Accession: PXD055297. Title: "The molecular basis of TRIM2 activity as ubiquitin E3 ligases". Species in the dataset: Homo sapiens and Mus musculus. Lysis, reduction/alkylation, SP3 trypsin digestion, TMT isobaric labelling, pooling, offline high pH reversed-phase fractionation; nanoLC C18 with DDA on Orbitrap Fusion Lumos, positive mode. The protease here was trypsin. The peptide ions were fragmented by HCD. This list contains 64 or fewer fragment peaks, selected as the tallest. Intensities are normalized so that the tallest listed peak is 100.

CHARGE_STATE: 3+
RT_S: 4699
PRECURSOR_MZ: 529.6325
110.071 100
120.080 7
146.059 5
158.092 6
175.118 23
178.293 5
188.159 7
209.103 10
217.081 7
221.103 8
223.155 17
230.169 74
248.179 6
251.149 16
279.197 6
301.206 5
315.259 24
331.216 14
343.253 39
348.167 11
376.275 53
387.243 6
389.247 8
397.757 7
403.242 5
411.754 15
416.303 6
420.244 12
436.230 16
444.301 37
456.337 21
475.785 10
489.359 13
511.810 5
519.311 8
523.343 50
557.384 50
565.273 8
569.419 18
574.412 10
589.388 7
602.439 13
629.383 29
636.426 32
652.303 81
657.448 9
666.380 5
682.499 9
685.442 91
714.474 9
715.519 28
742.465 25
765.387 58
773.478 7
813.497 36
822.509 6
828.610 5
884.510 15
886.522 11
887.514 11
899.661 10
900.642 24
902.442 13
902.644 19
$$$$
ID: (+229.16)-TILQHLSEAW(+3.99)R
Assignment confidence: very likely
Molecular formula: C68[13C]4H116N19[15N]O20 | Calculated monoisotopic mass: 1585.8779 Da | Precursor mass error: -1.4 ppm | Explained intensity: 51% | Backbone bonds with an ion: 9 of 10 | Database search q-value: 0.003 | Residues the ladder does not order: A9-W10
Annotated peaks:
110.071 → imm(H)
685.442 → b_4
652.303 → y_5
230.169 → cleaved tag
765.387 → y_6
557.384 → b_3
444.301 → b_2
175.118 → y_1
223.155 → int(HL-CO)
251.149 → int(HL)
436.230 → y_3
411.754 → b_5++
331.216 → b_1
902.442 → y_7
348.167 → y_2-NH3
657.448 → a_4
565.273 → y_4
217.081 → int(SE)
416.303 → a_2
158.092 → y_1-NH3
822.509 → b_5
511.810 → b_7++
403.242 → b_5-NH3++